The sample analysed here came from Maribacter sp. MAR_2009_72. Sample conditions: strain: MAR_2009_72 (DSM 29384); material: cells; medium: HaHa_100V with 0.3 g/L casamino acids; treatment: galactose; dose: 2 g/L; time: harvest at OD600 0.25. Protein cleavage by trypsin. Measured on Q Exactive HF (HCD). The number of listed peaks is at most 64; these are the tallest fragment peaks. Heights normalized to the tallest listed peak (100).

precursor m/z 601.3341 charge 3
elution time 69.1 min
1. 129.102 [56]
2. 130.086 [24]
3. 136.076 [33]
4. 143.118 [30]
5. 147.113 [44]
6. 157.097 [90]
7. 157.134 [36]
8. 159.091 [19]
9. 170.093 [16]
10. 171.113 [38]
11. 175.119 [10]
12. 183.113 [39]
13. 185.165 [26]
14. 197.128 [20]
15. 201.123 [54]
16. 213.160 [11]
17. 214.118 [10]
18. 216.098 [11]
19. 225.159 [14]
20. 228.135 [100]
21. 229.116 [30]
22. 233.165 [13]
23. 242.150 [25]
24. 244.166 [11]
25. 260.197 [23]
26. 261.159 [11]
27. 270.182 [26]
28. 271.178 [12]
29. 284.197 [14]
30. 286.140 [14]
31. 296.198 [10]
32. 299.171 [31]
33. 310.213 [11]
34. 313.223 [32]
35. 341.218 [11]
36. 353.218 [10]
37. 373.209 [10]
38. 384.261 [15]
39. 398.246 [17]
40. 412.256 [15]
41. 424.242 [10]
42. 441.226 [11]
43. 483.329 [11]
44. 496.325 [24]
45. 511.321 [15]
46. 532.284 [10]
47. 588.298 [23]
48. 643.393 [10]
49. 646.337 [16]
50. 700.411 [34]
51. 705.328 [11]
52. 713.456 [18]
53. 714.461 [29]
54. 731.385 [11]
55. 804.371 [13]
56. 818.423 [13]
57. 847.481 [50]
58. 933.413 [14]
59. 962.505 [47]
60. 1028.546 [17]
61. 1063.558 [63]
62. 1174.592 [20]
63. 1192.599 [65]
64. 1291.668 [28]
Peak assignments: 228.135 = b3, 157.097 = b2, 1192.599 = y10, 1063.558 = y9, 129.102 = a2, 201.123 = int(VE-CO), 847.481 = y7, 962.505 = y8, 147.113 = y1, 171.113 = int(IG), 700.411 = y6, 313.223 = a4, 299.171 = int(GAIG), 229.116 = int(VE), 143.118 = int(IG-CO), 1291.668 = y11, 270.182 = int(GLV), 185.165 = int(LV-CO), 242.150 = int(GAI), 130.086 = y1-NH3, 496.325 = y4, 260.197 = y2, 1174.592 = y10-H2O, 646.337 = y11²⁺, 511.321 = b6, 284.197 = int(IGL), 213.160 = int(LV), 483.329 = a6, 731.385 = y13²⁺, 441.226 = int(GFHV), 341.218 = b4, 532.284 = y9²⁺, 424.242 = y7²⁺, 643.393 = y5
Shortlist:
* VGAIGLVETDFGFHVIK 99%
Mods: none | Formula: C85H132N20O23 | Monoisotopic mass: 1800.9774 Da | Intensity explained: 69% | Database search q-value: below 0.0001 | Measured neutral mass: 1800.980 Da | Residues whose order the peaks leave open: V1-G2, G5-L6, H14-V15